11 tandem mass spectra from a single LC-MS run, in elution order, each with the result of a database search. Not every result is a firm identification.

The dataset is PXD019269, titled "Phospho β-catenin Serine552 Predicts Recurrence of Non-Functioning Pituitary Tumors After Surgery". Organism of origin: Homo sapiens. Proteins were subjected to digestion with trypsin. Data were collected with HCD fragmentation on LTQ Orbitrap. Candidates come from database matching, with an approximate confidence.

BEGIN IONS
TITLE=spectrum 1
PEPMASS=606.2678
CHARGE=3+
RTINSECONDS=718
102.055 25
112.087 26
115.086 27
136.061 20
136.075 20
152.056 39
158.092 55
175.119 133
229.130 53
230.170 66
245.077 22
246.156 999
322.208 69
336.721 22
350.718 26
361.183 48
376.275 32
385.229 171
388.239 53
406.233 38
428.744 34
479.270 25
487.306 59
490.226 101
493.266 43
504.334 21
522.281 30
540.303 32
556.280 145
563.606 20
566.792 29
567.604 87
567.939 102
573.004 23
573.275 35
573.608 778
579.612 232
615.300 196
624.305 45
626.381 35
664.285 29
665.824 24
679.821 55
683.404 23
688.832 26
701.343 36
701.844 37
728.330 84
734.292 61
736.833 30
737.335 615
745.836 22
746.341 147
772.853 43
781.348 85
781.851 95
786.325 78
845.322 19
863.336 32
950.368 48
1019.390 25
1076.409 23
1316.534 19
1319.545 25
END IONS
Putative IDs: {"[TMT6plex]-ASVRGS[Phospho]SEEDEDAR": "secure"}
Bonds covered: 11 of 13 | Protein's organism: Homo sapiens | Precursor neutral mass: 1815.782 Da | Residues the ladder does not order: A1-S2, E9-D10
Peaks accounted for: 102.06 Imm-E | 112.09 Imm-R-NH3 | 158.09 y1-NH3 | 175.12 y1 | 229.13 y2-NH3 | 230.17 whole tag | 245.08 internal-ED | 246.16 y2 | 322.21 b4++ | 350.72 b5++ | 361.18 y3 | 385.23 b6-H3PO4++ | 388.24 b2 | 428.74 b7-H3PO4++ | 487.31 b3 | 490.23 y4 | 493.27 b8-H3PO4++ | 573.61 p-H3PO4+++ | 615.30 b10-H3PO4++ | 626.38 b4-NH3 | 664.29 b10++ | 679.82 b11-H3PO4++ | 683.40 b5-NH3 | 734.29 y6 | 737.34 b12-H3PO4++ | 772.85 b13-H3PO4++ | 786.33 b12++ | 845.32 y7-H2O | 863.34 y7 | 950.37 y8 | 1019.39 y9-H3PO4 | 1076.41 y10-H3PO4

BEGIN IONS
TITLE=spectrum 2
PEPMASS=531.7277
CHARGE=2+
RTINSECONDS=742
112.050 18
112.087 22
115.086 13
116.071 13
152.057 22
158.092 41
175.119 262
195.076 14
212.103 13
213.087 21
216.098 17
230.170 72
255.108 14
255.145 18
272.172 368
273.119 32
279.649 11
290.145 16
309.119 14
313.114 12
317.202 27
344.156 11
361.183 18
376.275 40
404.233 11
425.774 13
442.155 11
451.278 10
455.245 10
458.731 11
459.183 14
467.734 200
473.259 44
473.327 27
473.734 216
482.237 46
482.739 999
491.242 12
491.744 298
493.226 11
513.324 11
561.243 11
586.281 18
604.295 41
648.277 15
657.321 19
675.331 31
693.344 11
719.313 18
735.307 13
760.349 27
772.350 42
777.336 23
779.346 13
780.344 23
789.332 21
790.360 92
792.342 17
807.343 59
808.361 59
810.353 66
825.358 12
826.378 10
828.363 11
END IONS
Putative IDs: {"[TMT6plex]-SSS[Phospho]MADR": "secure"}
Bonds covered: 5 of 6 | Protein's organism: Homo sapiens | Precursor neutral mass: 1061.441 Da | Residues the ladder does not order: S3-M4
Peaks accounted for: 112.09 Imm-R-NH3 | 158.09 y1-NH3 | 175.12 y1 | 230.17 whole tag | 273.12 y2-NH3 | 290.15 y2 | 317.20 b1 | 344.16 y3-NH3 | 361.18 y3 | 404.23 b2 | 473.26 b3-H3PO4 | 482.74 p-H3PO4++ | 561.24 y5-H3PO4 | 604.30 b4-H3PO4 | 648.28 y6-H3PO4 | 675.33 b5-H3PO4 | 790.36 b6-H3PO4

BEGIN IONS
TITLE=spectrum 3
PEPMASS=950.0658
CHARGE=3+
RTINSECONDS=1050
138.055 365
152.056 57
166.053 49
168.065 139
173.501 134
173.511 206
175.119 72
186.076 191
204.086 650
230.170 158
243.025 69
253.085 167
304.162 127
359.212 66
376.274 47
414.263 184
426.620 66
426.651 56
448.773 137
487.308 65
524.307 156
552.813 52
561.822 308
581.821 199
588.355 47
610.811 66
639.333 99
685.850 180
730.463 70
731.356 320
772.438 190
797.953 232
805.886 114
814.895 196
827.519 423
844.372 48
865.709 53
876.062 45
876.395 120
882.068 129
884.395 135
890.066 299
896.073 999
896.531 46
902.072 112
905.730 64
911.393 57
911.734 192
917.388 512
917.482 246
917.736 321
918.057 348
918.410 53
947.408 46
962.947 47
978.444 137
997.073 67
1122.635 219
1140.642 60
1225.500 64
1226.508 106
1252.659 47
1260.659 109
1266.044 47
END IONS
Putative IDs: {"[TMT6plex]-EM[Oxidation]SSDSEYDS[Phospho]DDDRTK[TMT6plex]EER": "uncertain", "[TMT6plex]-EM[Oxidation]SSDS[Phospho]EYDSDDDRTK[TMT6plex]EER": "outside chance", "[TMT6plex]-EM[Oxidation]SS[Phospho]DSEYDSDDDRTK[TMT6plex]EER": "outside chance"}
The peaks do not settle the modification site.
Protein's organism: Homo sapiens | Precursor neutral mass: 2847.176 Da
Peaks accounted for for the first candidate: 175.12 y1 | 230.17 whole tag | 304.16 y2 | 359.21 b1 | 524.31 y6++ | 581.82 y7++ | 639.33 y8++ | 731.36 y10-H3PO4++ | 947.41 b7-CH4SO | 978.44 y14-H3PO4++ | 1225.50 b9-CH4SO

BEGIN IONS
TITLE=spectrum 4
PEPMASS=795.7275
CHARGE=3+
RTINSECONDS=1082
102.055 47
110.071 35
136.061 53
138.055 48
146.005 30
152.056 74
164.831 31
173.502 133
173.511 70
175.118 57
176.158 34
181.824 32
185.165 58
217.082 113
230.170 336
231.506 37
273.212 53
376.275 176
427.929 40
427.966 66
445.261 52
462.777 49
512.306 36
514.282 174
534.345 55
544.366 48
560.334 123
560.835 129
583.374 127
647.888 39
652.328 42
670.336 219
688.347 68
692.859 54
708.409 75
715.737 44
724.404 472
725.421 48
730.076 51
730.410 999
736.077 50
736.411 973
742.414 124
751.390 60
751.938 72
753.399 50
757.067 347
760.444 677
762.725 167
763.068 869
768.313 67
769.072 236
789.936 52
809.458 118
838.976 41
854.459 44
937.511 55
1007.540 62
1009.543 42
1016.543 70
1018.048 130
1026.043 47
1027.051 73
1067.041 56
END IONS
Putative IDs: {"[TMT6plex]-SQS[Phospho]SS[Phospho]PQK[TMT6plex]QTSSGTK[TMT6plex]": "favoured", "[TMT6plex]-SQSS[Phospho]S[Phospho]PQK[TMT6plex]QTSSGTK[TMT6plex]": "outside chance", "[TMT6plex]-SQS[Phospho]S[Phospho]SPQK[TMT6plex]QTSSGTK[TMT6plex]": "outside chance"}
The peaks do not settle the modification site.
Protein's organism: Homo sapiens | Precursor neutral mass: 2384.161 Da
Peaks accounted for for the first candidate: 230.17 whole tag | 376.28 y1 | 445.26 b2 | 514.28 b3-H3PO4 | 534.35 y3 | 583.37 internal-PQK[TMT6plex] | 647.89 y8++ | 708.41 y5 | 751.94 y10-NH3++ | 760.44 y10++ | 763.07 p-H3PO4+++ | 768.31 b5-H3PO4 | 809.46 y6 | 937.51 y7

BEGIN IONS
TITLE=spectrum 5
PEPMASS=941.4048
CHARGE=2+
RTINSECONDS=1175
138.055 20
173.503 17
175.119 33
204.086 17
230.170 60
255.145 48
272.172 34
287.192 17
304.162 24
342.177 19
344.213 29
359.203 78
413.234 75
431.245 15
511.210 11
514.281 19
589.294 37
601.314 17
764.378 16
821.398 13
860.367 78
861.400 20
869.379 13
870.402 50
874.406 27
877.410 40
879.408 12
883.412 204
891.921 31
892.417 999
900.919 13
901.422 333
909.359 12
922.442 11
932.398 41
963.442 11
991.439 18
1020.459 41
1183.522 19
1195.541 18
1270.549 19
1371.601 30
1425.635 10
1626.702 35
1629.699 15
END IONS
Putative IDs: {"[TMT6plex]-GGS[Phospho]TSYGTGSETESPR": "secure"}
Bonds covered: 11 of 15 | Protein's organism: Homo sapiens | Precursor neutral mass: 1880.795 Da | Residues the ladder does not order: T8-E11, T12-E13
Peaks accounted for: 175.12 y1 | 230.17 whole tag | 255.15 y2-NH3 | 272.17 y2 | 287.19 b1 | 342.18 y3-NH3 | 344.21 b2 | 359.20 y3 | 413.23 b3-H3PO4 | 511.21 b3 | 514.28 b4-H3PO4 | 589.29 y5 | 601.31 b5-H3PO4 | 764.38 b6-H3PO4 | 821.40 b7-H3PO4 | 892.42 p-H3PO4++ | 922.44 b8-H3PO4 | 932.40 p-H2O++ | 963.44 y9 | 1020.46 y10 | 1183.52 y11 | 1195.54 b11-H3PO4 | 1270.55 y12 | 1371.60 y13 | 1425.64 b13-H3PO4

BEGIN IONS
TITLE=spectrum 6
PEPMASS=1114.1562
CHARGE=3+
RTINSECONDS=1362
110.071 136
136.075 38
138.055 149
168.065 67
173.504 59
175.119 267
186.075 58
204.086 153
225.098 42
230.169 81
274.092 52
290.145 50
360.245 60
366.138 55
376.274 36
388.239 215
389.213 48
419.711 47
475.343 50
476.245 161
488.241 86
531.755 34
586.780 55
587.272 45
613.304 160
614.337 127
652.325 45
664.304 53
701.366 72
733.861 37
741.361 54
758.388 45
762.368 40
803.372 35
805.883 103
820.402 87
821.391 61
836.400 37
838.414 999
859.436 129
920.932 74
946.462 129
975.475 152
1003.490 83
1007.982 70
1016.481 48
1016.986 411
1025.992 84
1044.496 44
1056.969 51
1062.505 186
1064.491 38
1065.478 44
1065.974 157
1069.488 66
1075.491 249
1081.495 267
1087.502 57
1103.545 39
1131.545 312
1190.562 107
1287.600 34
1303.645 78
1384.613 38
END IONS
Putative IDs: {"[TMT6plex]-GTPESGTSGQSS[Phospho]DTESGYLQSHPQHSVDR": "uncertain", "[TMT6plex]-GTPESGTSGQS[Phospho]SDTESGYLQSHPQHSVDR": "outside chance"}
The peaks do not settle the modification site.
Protein's organism: Homo sapiens | Precursor neutral mass: 3339.447 Da
Peaks accounted for for the first candidate: 110.07 Imm-H | 136.08 Imm-Y | 175.12 y1 | 225.10 internal-SH | 230.17 whole tag | 290.15 y2 | 360.25 a2 | 388.24 b2 | 389.21 y3 | 419.71 y7++ | 476.25 y4 | 488.24 y8++ | 531.76 y9++ | 586.78 y10-H2O++ | 587.27 y10-NH3++ | 613.30 y5 | 614.34 b4 | 652.33 y11++ | 664.30 internal-PQHSVD | 701.37 b5 | 733.86 y12++ | 741.36 y6 | 758.39 b6 | 762.37 y13++ | 805.88 y14++ | 820.40 y7-H2O | 821.39 y7-NH3 | 838.41 y7 | 859.44 b7 | 920.93 y16++ | 946.46 b8 | 975.48 y8 | 1003.49 b9 | 1044.50 y9-H2O | 1062.51 y9 | 1081.50 p-H3PO4+++ | 1103.55 a10 | 1131.55 b10 | 1190.56 y10 | 1287.60 b12-H3PO4 | 1303.65 y11

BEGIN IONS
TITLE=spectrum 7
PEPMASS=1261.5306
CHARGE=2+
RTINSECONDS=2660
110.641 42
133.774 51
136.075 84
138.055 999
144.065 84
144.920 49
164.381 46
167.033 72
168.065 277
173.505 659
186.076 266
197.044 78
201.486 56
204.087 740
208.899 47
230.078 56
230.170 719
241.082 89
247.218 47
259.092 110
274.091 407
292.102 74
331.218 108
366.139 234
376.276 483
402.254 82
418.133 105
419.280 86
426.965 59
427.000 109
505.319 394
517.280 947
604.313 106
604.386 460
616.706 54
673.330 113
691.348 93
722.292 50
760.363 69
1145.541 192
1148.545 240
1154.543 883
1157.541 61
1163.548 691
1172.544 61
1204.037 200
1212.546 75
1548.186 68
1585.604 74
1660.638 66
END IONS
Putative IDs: {"[TMT6plex]-TADSSS[Phospho]S[Phospho]EDEEEYVVEK[TMT6plex]": "favoured", "[TMT6plex]-TADSSS[Phospho]SEDEEEY[Phospho]VVEK[TMT6plex]": "outside chance", "[TMT6plex]-TADSS[Phospho]SS[Phospho]EDEEEYVVEK[TMT6plex]": "outside chance", "[TMT6plex]-TADSSSS[Phospho]EDEEEY[Phospho]VVEK[TMT6plex]": "outside chance"}
The peaks do not settle the modification site.
Protein's organism: Homo sapiens | Precursor neutral mass: 2521.047 Da
Peaks accounted for for the first candidate: 136.08 Imm-Y | 230.17 whole tag | 331.22 b1 | 376.28 y1 | 402.25 b2 | 505.32 y2 | 517.28 b3 | 604.31 b4 | 604.39 y3 | 673.33 b5-H2O | 691.35 b5 | 760.36 b6-H3PO4 | 1212.55 p-H3PO4++

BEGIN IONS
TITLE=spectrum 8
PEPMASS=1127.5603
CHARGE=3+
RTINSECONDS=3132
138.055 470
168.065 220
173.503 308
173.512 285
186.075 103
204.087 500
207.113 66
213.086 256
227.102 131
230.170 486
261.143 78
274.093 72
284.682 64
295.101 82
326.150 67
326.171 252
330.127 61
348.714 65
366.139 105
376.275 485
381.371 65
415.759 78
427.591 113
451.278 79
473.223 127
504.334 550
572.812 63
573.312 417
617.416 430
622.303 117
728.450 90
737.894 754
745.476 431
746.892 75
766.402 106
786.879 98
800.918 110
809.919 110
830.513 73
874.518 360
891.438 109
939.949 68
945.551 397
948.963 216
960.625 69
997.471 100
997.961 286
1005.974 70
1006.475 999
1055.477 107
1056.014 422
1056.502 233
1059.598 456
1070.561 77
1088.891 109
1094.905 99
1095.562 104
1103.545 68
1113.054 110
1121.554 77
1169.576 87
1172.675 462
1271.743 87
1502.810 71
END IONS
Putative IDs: {"[TMT6plex]-S[Phospho]SK[TMT6plex]SAEDLTDGSYDDVLNAEQLQK[TMT6plex]": "uncertain", "[TMT6plex]-SSK[TMT6plex]S[Phospho]AEDLTDGSYDDVLNAEQLQK[TMT6plex]": "outside chance", "[TMT6plex]-SS[Phospho]K[TMT6plex]SAEDLTDGSYDDVLNAEQLQK[TMT6plex]": "outside chance"}
The peaks do not settle the modification site.
Precursor neutral mass: 3379.659 Da
Peaks accounted for for the first candidate: 230.17 whole tag | 330.13 internal-DDV | 376.28 y1 | 415.76 b4-H3PO4++ | 451.28 b5-H3PO4++ | 504.33 y2 | 573.31 b7-H3PO4++ | 617.42 y3 | 622.30 b7++ | 728.45 y4-NH3 | 737.89 b10-H3PO4++ | 745.48 y4 | 766.40 b11-H3PO4++ | 786.88 b10++ | 809.92 b12-H3PO4++ | 830.51 b4-H3PO4 | 874.52 y5 | 891.44 b13-H3PO4++ | 945.55 y6 | 948.96 b14-H3PO4++ | 997.96 b14++ | 1006.48 b15-H3PO4++ | 1055.48 b15++ | 1056.01 b16-H3PO4++ | 1059.60 y7 | 1094.91 p-H3PO4+++ | 1121.55 p-H2O+++ | 1169.58 b18-H3PO4++ | 1172.68 y8 | 1271.74 y9

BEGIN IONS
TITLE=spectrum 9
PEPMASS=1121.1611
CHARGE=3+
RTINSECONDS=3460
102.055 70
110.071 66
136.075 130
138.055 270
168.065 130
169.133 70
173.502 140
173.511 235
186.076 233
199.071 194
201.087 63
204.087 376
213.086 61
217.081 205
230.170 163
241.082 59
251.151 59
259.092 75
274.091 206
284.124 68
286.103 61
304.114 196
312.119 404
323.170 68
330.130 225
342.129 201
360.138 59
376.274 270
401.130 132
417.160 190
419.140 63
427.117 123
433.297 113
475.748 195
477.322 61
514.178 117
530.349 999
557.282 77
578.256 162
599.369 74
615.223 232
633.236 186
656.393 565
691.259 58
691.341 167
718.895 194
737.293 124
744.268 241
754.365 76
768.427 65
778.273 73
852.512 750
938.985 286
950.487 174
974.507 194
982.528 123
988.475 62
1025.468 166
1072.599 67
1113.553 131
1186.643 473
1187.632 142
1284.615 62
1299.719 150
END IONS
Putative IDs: {"[Acetyl]-ASESDTEEFYDAPEDVHLGGGYPVGS[Phospho]PGK[TMT6plex]": "secure"}
Bonds covered: 11 of 28 | Protein's organism: Homo sapiens | Precursor neutral mass: 3360.461 Da | Residues the ladder does not order: A1-S2, D5-T6, E7-L18, P23-V24, G25-S26
Peaks accounted for: 102.06 Imm-E | 110.07 Imm-H | 136.08 Imm-Y | 199.07 internal-SE-H2O | 201.09 b2 | 217.08 internal-SE | 230.17 whole tag | 241.08 internal-EE-H2O | 251.15 internal-HL | 259.09 internal-EE | 284.12 internal-DAP | 286.10 internal-SES-H2O | 304.11 internal-SES | 312.12 b3-H2O | 330.13 b3 | 342.13 internal-PED | 360.14 internal-TEE | 376.27 y1 | 417.16 b4 | 419.14 internal-SESD | 433.30 y2 | 475.75 y7++ | 514.18 b5-H2O | 530.35 y3 | 557.28 y8++ | 578.26 internal-PEDVH | 599.37 y4-H3PO4 | 615.22 b6-H2O | 633.24 b6 | 656.39 y5-H3PO4 | 691.34 internal-PEDVHL | 718.90 y13-H3PO4++ | 744.27 b7-H2O | 754.37 y5 | 768.43 y14-H3PO4++ | 852.51 y7-H3PO4 | 938.99 y17-H3PO4++ | 950.49 y7 | 974.51 y18-H3PO4++ | 1072.60 y9-H3PO4 | 1113.55 y8 | 1186.64 y11-H3PO4 | 1284.62 y11 | 1299.72 y12-H3PO4

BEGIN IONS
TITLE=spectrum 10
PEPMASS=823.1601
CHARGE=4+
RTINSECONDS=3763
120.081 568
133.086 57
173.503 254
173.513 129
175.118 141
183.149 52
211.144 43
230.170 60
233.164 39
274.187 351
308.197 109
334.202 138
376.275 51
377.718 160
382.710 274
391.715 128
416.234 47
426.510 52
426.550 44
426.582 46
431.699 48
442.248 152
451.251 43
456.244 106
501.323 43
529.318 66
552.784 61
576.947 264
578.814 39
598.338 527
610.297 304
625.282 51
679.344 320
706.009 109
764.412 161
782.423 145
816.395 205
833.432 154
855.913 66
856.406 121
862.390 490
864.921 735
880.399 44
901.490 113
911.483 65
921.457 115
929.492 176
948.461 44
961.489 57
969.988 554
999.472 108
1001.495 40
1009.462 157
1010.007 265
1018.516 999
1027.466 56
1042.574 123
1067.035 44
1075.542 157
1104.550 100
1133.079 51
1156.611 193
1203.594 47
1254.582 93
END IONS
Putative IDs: {"[TMT6plex]-GELS[Phospho]PSFLNPPLPPSIDDRDLSTEEVR": "secure"}
Bonds covered: 16 of 26 | Protein's organism: Homo sapiens | Precursor neutral mass: 3288.611 Da | Residues the ladder does not order: G1-E2, S4-S6, P14-D17, L21-E25
Peaks accounted for: 120.08 Imm-F | 175.12 y1 | 183.15 internal-PL-CO | 211.14 internal-PL | 230.17 whole tag | 274.19 y2 | 308.20 internal-PPL | 416.23 b2 | 501.32 a3 | 529.32 b3 | 552.78 y9++ | 576.95 y15+++ | 598.34 b4-H3PO4 | 610.30 y10++ | 625.28 internal-PPSIDD | 679.34 y18+++ | 782.42 b6-H3PO4 | 816.40 y14++ | 833.43 y7 | 855.91 y15-H2O++ | 856.41 y15-NH3++ | 862.39 b6-H2O | 864.92 y15++ | 880.40 b6 | 921.46 y16++ | 929.49 b7-H3PO4 | 948.46 y8 | 969.99 y17++ | 999.47 a7 | 1009.46 b7-H2O | 1010.01 y18-NH3++ | 1018.52 y18++ | 1027.47 b7 | 1042.57 b8-H3PO4 | 1075.54 y19++ | 1104.55 y9 | 1156.61 b9-H3PO4 | 1254.58 b9

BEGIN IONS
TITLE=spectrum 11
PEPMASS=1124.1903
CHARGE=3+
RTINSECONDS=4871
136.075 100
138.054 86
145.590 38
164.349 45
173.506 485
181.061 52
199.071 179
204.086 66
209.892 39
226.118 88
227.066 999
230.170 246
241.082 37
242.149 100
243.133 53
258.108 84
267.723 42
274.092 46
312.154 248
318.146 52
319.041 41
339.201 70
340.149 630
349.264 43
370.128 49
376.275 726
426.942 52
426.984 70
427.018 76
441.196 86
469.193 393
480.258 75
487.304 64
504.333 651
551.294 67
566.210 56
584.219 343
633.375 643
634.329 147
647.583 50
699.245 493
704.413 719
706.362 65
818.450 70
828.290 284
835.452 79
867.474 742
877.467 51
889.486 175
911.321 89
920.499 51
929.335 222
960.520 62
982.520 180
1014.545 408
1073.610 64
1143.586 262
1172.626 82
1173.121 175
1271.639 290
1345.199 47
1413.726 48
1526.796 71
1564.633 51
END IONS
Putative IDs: {"[Acetyl]-S[Phospho]DLEDDETPQLSAHALAALQEFYAEQK[TMT6plex]": "secure"}
Bonds covered: 10 of 26 | Protein's organism: Homo sapiens | Precursor neutral mass: 3369.549 Da | Residues the ladder does not order: S1-T8, P9-L16, A17-L19
Peaks accounted for: 136.08 Imm-Y | 226.12 internal-PQ | 227.07 b2-H3PO4 | 230.17 whole tag | 242.15 internal-QL | 243.13 internal-LE | 258.11 internal-QE | 339.20 internal-PQL | 340.15 b3-H3PO4 | 376.28 y1 | 469.19 b4-H3PO4 | 487.30 y2-NH3 | 504.33 y2 | 584.22 b5-H3PO4 | 633.38 y3 | 634.33 internal-PQLSAH | 699.25 b6-H3PO4 | 704.41 y4 | 828.29 b7-H3PO4 | 867.47 y5 | 929.34 b8-H3PO4 | 1014.55 y6 | 1143.59 y7 | 1172.63 y19++ | 1173.12 y19++ 13C | 1271.64 y8 | 1526.80 y11